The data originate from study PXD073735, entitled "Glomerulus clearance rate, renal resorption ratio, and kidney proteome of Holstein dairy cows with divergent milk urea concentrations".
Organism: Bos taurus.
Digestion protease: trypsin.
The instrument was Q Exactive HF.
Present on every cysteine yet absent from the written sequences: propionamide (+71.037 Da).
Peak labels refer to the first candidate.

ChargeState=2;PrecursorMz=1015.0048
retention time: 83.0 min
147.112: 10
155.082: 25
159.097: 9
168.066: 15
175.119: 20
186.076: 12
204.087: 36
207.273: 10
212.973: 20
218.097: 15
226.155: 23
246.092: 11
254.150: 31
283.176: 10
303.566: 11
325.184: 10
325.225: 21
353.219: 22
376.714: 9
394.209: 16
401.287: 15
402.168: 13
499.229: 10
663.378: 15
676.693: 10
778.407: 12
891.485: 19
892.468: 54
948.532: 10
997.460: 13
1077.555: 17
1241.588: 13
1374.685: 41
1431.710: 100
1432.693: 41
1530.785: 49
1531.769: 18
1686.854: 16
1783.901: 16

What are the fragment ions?
175.119	y1
401.287	y3
663.378	y5
778.407	y6
891.485	y7
1077.555	y9
1374.685	y12
1431.710	y13
1530.785	y14
1686.854	y16
1783.901	y17
892.468	y17^2
246.092	b2
499.229	b5
218.097	a2
155.082	internal-PG
254.150	internal-PGV
325.184	internal-APGV
353.219	internal-PGVV

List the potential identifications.
CAPGVVGPAEADIDFDIIR
Confidence: 0.99

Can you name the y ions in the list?
y1, y3, y5, y6, y7, y9, y12, y13, y14, y16 and y17.

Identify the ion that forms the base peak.
What appears at m/z 1431.710 is y13, namely the last 13 residues (GPAEADIDFDIIR), charge 1+.